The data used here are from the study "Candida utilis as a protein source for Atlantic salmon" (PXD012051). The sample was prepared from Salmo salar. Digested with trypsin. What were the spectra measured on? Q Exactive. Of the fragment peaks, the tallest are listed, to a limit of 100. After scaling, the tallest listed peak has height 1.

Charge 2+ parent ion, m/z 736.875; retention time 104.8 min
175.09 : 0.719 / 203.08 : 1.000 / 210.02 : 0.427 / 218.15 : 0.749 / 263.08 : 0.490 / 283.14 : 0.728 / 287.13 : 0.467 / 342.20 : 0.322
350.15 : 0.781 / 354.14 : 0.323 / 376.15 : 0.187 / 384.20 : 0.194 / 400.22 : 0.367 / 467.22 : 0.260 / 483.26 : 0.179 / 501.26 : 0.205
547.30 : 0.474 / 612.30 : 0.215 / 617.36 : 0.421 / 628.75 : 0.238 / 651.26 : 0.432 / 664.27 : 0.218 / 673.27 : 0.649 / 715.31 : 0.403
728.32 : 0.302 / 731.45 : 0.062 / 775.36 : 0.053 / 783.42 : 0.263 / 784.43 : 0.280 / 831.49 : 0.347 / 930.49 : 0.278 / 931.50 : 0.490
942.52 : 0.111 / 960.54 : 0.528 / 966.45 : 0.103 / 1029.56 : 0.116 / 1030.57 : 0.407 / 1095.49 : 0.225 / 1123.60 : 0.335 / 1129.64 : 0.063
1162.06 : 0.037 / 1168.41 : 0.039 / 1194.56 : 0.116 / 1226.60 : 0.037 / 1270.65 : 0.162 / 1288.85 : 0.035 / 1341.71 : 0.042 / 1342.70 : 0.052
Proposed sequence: MAFYETISQAIKA 99%
Modifications: none
Theoretical neutral mass: 1471.7381 Da
Matched intensity: 41%
Bonds covered: 7 of 12
Termini: one end was not made by the enzyme
Stretches of unproven order: T6-I7, S8-I11, K12-A13
Identified fragments:
175.09 → a2
203.08 → b2
218.15 → y2
287.13 → int. SQA
350.15 → b3
400.22 → int. ISQA
617.36 → y6
831.49 → y8
942.52 → y9-H2O
960.54 → y9
1123.60 → y10
1270.65 → y11
1341.71 → y12
1342.70 → y12 13C